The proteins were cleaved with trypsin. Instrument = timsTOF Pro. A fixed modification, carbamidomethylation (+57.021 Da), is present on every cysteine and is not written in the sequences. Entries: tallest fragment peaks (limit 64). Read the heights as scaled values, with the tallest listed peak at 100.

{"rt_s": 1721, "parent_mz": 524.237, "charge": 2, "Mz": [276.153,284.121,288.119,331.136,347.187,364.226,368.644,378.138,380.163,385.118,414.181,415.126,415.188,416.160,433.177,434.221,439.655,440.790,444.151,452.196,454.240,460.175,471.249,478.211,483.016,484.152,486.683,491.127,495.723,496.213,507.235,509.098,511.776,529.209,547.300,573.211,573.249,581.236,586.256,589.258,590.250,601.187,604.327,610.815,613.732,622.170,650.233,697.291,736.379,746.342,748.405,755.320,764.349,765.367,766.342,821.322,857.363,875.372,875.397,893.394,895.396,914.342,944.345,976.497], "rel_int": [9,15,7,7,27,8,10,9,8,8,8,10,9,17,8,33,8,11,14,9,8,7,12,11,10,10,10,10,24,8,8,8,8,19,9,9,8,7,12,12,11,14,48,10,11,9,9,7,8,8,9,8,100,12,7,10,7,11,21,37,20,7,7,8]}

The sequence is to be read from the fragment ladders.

For precursor m/z 524.237 and charge 2+: neutral mass 1046.459 Da.

With water plus a proton (19.018) as the starting point, the y ladder from the C-terminus reads:
y2 276.153: +257.135 = a gap (could be A + W, or E + K, or R + T, in either order)
y3 347.187: +71.034 = A
y4 434.221: +87.034 = S
y5 547.300: +113.079 = L/I
y6 604.327: +57.027 = G
y7 764.349: +160.022 = C(+57.02)
y8 893.394: +129.045 = E
Mass difference, last y ion to MH+: 154.07 = a gap (could be G + P, in either order)

b ladder as read from the N-terminus, with a proton (1.007) as the base:
b ion 284.121: +283.114 = a gap (could be P + W, in either order)
b ion 444.151: +160.030 = C(+57.02)

So far the sequence reads (154.07 Da)ECGLSA(257.135 Da), with masses in place of the unread parts. Any L could be I.

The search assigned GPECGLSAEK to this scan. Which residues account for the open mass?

The gap of 154.07 is GP, calculated 154.074.
The gap of 257.135 is EK, calculated 257.138.
Calculated mass 1046.470 Da; observed 1046.459 Da.

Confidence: very strong
Interpreted peaks:
m/z 764.35: y7
m/z 604.33: y6
m/z 893.39: y8
m/z 434.22: y4
m/z 347.19: y3
m/z 495.72: y9(2+)
m/z 875.40: y8-18
m/z 284.12: b3
m/z 444.15: b4
m/z 547.30: y5
m/z 276.15: y2
m/z 746.34: y7-18
m/z 288.12: int SAE